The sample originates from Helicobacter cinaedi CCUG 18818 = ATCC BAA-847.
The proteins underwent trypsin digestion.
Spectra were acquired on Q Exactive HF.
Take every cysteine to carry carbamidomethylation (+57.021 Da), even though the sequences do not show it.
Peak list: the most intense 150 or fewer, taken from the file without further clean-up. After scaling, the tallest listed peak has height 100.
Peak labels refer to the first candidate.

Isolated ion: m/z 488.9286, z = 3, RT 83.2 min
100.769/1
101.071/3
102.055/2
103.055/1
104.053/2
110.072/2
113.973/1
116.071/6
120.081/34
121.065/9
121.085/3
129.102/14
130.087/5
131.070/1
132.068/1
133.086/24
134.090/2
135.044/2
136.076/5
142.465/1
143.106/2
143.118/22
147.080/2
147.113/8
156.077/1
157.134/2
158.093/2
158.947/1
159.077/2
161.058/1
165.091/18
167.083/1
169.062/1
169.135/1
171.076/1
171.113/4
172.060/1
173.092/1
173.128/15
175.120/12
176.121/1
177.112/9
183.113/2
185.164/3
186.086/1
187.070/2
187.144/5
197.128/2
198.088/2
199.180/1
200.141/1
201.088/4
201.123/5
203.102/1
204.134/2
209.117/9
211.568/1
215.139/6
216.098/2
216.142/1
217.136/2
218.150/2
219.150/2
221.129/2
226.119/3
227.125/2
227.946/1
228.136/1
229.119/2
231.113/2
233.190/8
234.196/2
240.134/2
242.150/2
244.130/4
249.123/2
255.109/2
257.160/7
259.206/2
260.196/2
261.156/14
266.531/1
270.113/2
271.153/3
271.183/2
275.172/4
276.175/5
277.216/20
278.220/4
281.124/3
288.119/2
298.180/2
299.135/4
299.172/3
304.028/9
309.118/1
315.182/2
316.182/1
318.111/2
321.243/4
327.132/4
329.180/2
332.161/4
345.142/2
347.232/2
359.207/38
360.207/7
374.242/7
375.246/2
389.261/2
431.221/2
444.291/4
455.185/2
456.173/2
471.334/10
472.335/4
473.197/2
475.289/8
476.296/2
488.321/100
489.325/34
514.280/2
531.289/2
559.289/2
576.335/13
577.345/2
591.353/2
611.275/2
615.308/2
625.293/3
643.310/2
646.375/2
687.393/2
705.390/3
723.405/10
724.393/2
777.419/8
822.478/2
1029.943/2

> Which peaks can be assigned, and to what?
147.113,y1
261.156,y2
374.242,y3
475.289,y4
576.335,y5
723.405,y6
822.478,y7
171.113,b2
299.172,b3
643.310,b7
129.102,y1-H2O
130.087,y1-NH3
244.130,y2-NH3
705.390,y6-H2O
625.293,b7-H2O
143.118,a2
615.308,a7
198.088,int GSA-H2O
216.098,int GSA
288.119,int SAE
345.142,int GSAE
101.071,immonium Q
102.055,immonium E
120.081,immonium F
121.085,immonium F M+1
375.246,y3 M+1
476.296,y4 M+1

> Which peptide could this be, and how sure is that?
GIQGSAEVFTTLNK
Confidence in the match: 99%
Alternative assignments: n/a

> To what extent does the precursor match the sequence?
The theoretical value, m/z 488.9279, yields a relative error of +1.3 ppm.